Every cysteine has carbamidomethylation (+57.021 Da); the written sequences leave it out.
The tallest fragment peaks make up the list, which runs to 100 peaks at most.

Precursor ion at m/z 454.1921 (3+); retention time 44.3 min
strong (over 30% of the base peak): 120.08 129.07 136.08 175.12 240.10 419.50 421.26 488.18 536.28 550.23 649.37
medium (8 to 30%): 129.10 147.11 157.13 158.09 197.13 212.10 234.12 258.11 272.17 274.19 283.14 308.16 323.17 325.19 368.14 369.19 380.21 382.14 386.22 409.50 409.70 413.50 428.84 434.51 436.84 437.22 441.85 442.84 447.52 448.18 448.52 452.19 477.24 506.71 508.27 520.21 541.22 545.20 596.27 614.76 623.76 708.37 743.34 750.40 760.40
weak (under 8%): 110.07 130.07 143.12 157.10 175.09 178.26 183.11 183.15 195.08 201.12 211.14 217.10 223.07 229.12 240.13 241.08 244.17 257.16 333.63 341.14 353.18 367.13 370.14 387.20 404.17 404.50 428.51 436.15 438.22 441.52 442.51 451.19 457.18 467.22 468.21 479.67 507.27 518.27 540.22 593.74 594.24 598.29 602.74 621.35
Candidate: NFSVYNPDNPR + a calcium ion in place of two protons (+37.947 Da) (site open) (0.90)
Precursor neutral mass: 1359.554 Da
Annotation: 120.08 = Imm-F, 136.08 = Imm-Y, 158.09 = y1-NH3+, 175.12 = y1+, 234.12 = a2+, 272.17 = y2+, 367.13 = y6-NH3++, 369.19 = y3-NH3+, 386.22 = y3+, 448.18 = precursor-H2O+++, 448.52 = precursor-NH3+++, 457.18 = y7++, 506.71 = y8++, 541.22 = y9-H2O++, 550.23 = y9++, 614.76 = y10-H2O++, 623.76 = y10++

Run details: The origin of the sample is Moorella thermoacetica ATCC 39073. Sample details: strain: ATCC 39073. The protease here was trypsin. The peptide ions were fragmented by HCD; the mass spectrometer was Orbitrap Fusion Lumos.